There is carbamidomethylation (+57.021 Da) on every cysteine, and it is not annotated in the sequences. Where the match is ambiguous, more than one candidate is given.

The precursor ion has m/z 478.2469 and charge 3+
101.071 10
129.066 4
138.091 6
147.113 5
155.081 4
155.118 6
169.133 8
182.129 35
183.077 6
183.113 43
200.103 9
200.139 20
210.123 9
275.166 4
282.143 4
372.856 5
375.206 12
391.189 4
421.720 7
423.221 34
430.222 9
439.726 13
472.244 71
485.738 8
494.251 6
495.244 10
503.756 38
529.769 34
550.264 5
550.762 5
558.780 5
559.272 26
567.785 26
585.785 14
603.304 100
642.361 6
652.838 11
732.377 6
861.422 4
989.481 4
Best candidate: QVAQQEAERARF
How sure: 99%
Chemical formula: C60H97N21O20 | Explained intensity: 60% | Bond coverage: 7 of 11 | Measured neutral mass: 1431.719 Da
Fragment matches: 275.166 is y4^2 | 375.206 is y6^2 +AE | 439.726 is y7^2 +E | 503.756 is y8^2 +Q | 567.785 is y9^2 +Q | 603.304 is y10^2 +A | 652.838 is y11^2 +V | 732.377 is y6-NH3 | 861.422 is y7-NH3 | 989.481 is y8-NH3 | 495.244 is y8-NH3^2 | 558.780 is y9-H2O^2 | 559.272 is y9-NH3^2 | 210.123 is b2-H2O | 282.143 is b3-NH3 | 101.071 is a1 | 200.139 is a2 | 472.244 is prec-H2O^3 | 200.103 is AQ internal

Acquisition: The sample derives from Homo sapiens. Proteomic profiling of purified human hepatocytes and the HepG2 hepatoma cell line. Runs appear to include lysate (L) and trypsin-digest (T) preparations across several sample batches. Experimental condition: method: Q Exactive, LC-MS/MS. Dissociation method: HCD.